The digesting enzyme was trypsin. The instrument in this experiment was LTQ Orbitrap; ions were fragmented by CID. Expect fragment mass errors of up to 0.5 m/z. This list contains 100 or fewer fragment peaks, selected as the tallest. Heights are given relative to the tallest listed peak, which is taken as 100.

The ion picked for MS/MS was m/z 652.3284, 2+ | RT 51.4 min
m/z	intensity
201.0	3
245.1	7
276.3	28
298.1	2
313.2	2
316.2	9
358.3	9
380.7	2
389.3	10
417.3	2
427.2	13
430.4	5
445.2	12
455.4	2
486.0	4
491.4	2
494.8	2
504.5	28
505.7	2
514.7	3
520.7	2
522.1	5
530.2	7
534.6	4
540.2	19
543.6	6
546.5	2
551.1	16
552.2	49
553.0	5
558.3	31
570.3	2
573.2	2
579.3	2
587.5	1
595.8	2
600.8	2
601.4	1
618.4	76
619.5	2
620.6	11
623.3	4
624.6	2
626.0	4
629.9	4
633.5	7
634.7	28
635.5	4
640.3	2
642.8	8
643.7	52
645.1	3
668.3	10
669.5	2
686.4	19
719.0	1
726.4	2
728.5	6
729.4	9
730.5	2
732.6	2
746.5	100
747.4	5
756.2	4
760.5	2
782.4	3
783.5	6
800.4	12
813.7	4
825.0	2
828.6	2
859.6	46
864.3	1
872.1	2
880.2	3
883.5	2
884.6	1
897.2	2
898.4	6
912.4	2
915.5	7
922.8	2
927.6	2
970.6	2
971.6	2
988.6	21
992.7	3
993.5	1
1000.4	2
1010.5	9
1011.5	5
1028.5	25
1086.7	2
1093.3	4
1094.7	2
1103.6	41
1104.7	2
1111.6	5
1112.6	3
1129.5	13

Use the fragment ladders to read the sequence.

Neutral precursor mass: 1302.642 Da, from m/z 652.3284 at charge 2+.

y series read C-terminus first; origin at water plus a proton (19.018):
y2 276.3: +257.3 = maybe A + W, or E + K/Q, or R + T; order not shown
y3 389.3: +113.0 = L/I
y4 504.5: +115.2 = D
y5 618.4: +113.9 = N
y6 746.5: +128.1 = K/Q
y7 859.6: +113.1 = L/I
y8 988.6: +129.0 = E
y9 1103.6: +115.0 = D
From the last y ion up to MH+: 200.0 = maybe A + E, or C + P, or L/I + S, or T + V; order not shown

The b series goes from the N-terminus, and its starting value is a proton (1.007):
b? 316.2: +315.2 = maybe E + W; order not shown
b? 445.2: +129.0 = E
b? 558.3: +113.1 = L/I
b? 686.4: +128.1 = K/Q
b? 800.4: +114.0 = N
b? 915.5: +115.1 = D
b? 1028.5: +113.0 = L/I
b? 1129.5: +101.0 = T
Spacing between the final b ion and MH+ minus water: 156.1 = R

These singly charged ions give only part of the sequence: (200.0 Da)DEL(K/Q)NDLTR. Read L as L or I.

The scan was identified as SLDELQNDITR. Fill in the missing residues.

SL accounts for the 200.0 gap (calc. 200.116).
Its calculated mass is 1302.642 Da, and the precursor gives 1302.642.

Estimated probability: 99%
Explained peaks: 276.3 [y2+], 298.1 [b3-H2O+], 316.2 [b3+], 389.3 [y3+], 417.3 [a4+], 427.2 [b4-H2O+], 430.4 [y7++], 445.2 [b4+], 504.5 [y4+], 505.7 [y4+ 13C], 552.2 [y9++], 558.3 [b5+], 618.4 [y5+], 619.5 [y5+ 13C], 643.7 [p-H2O++], 686.4 [b6+], 728.5 [y6-H2O+], 729.4 [y6-NH3+], 730.5 [y6-NH3+ 13C], 746.5 [y6+], 747.4 [y6+ 13C], 782.4 [b7-H2O+], 783.5 [b7-NH3+], 800.4 [b7+], 859.6 [y7+], 898.4 [b8-NH3+], 915.5 [b8+], 970.6 [y8-H2O+], 988.6 [y8+], 1010.5 [b9-H2O+], 1028.5 [b9+], 1103.6 [y9+], 1104.7 [y9+ 13C], 1111.6 [b10-H2O+], 1129.5 [b10+]